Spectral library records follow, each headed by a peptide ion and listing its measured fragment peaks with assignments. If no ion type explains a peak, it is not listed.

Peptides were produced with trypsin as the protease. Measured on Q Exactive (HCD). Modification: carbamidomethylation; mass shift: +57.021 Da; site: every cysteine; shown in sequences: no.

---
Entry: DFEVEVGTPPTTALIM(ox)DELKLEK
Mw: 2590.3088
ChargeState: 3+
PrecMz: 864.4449
ions:
  201.123: 12  # EV-CO internal
  211.108: 7  # EV-H2O internal
  229.118: 16  # EV internal
  235.108: 79  # a2+
  258.145: 6  # y2-H2O+
  263.103: 56  # b2+
  276.155: 5  # y2+
  277.118: 9  # FE internal
  296.161: 6  # TPP internal
  358.160: 5  # EVE internal
  389.239: 10  # y3+
  392.145: 63  # b3+
  468.245: 5  # PPTTA internal
  491.214: 17  # b4+
  517.335: 6  # y4+
  581.330: 5  # PPTTAL internal
  620.257: 11  # b5+
  809.444: 6  # y14++
  809.943: 8  # y14++ 13C
  825.970: 31  # y15-CH4SO++
  826.471: 37  # y15-CH4SO++ 13C
  848.965: 9  # y15-H2O++
  857.969: 86  # y15++
  858.470: 100  # y15++ 13C
  937.005: 7  # y17++
  1021.524: 6  # y8+
  1134.609: 8  # y9+
  1247.690: 6  # y10+
  1318.724: 5  # y11+
  1553.873: 7  # y14-CH4SO+
  1617.876: 10  # y14+
  1618.880: 12  # y14+ 13C
  1714.933: 10  # y15+
P(correct): 99%

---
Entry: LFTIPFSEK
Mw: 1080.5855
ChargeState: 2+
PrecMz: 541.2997
ions:
  84.045: 3  # imm. E-H2O
  84.081: 8  # imm. K-NH3
  86.097: 100  # imm. L/I
  102.055: 2  # imm. E
  120.081: 73  # imm. F
  129.102: 10  # y1-H2O+
  130.086: 4  # y1-NH3+
  147.113: 8  # y1+
  187.144: 8  # TI-CO internal
  197.128: 3  # TI-H2O internal
  215.139: 3  # TI internal
  217.133: 6  # PF-CO internal
  233.164: 52  # a2+
  245.128: 7  # PF internal
  249.123: 4  # FT internal
  258.144: 2  # y2-H2O+
  261.159: 18  # b2+
  276.155: 4  # y2+
  304.157: 3  # y5++
  332.160: 7  # PFS internal
  344.196: 11  # b3-H2O+
  362.207: 6  # b3+
  363.187: 14  # y3+
  461.202: 7  # PFSE internal
  510.255: 5  # y4+
  589.297: 4  # y5-H2O+
  607.307: 61  # y5+
  720.391: 6  # y6+
  821.438: 15  # y7+
  968.507: 3  # y8+
P(correct): 99%

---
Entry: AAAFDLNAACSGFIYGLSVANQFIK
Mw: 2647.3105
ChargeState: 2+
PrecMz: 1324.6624
ions:
  214.118: 59  # b3+
  243.108: 20  # NQ internal
  263.102: 27  # FD internal
  314.146: 21  # ANQ internal
  334.139: 57  # AFD internal
  390.176: 21  # NQF internal
  405.176: 35  # AAFD internal
  407.265: 33  # y3+
  458.203: 36  # b5-H2O+
  461.213: 24  # ANQF internal
  476.214: 45  # b5+
  535.323: 28  # y4+
  589.296: 28  # b6+
  649.367: 53  # y5+
  686.315: 37  # b7-NH3+
  703.335: 27  # b7+
  720.404: 96  # y6+
  757.352: 33  # b8-NH3+
  774.378: 47  # b8+
  819.472: 39  # y7+
  828.393: 19  # b9-NH3+
  906.503: 92  # y8+
  1076.610: 91  # y10+
  1239.673: 93  # y11+
  1240.676: 100  # y11+ 13C
  1352.759: 45  # y12+
  1353.761: 52  # y12+ 13C
  1556.849: 31  # y14+
  1557.850: 46  # y14+ 13C
  1643.886: 38  # y15+
  1644.883: 61  # y15+ 13C
  1803.907: 48  # y16+
  1804.909: 94  # y16+ 13C
  1874.946: 47  # y17+
  1875.948: 71  # y17+ 13C
  1945.973: 20  # y18+
  1946.980: 37  # y18+ 13C
P(correct): 99%

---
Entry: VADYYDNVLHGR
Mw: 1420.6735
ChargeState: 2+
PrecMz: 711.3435
ions:
  110.071: 15  # imm. H
  136.076: 98  # imm. Y
  143.118: 59  # a2+
  171.113: 56  # b2+
  175.119: 22  # y1+
  187.071: 6  # AD internal
  232.140: 64  # y2+
  251.102: 47  # DY-CO internal
  279.097: 19  # DY internal
  286.139: 100  # b3+
  299.139: 12  # YY-CO internal
  327.133: 6  # YY internal
  329.145: 6  # DNV internal
  350.134: 13  # ADY internal
  352.172: 12  # y3-NH3+
  369.199: 59  # y3+
  421.207: 18  # a4+
  442.160: 9  # DYY internal
  449.203: 7  # b4+
  465.256: 5  # y4-NH3+
  482.283: 53  # y4+
  487.246: 9  # y8++
  568.778: 11  # y9++
  581.351: 17  # y5+
  626.290: 9  # y10++
  661.810: 7  # y11++
  678.366: 6  # y6-NH3+
  695.394: 57  # y6+
  793.394: 7  # y7-NH3+
  810.420: 76  # y7+
  956.458: 7  # y8-NH3+
  973.484: 75  # y8+
  1136.546: 29  # y9+
  1251.575: 36  # y10+
  1322.613: 12  # y11+
P(correct): 99%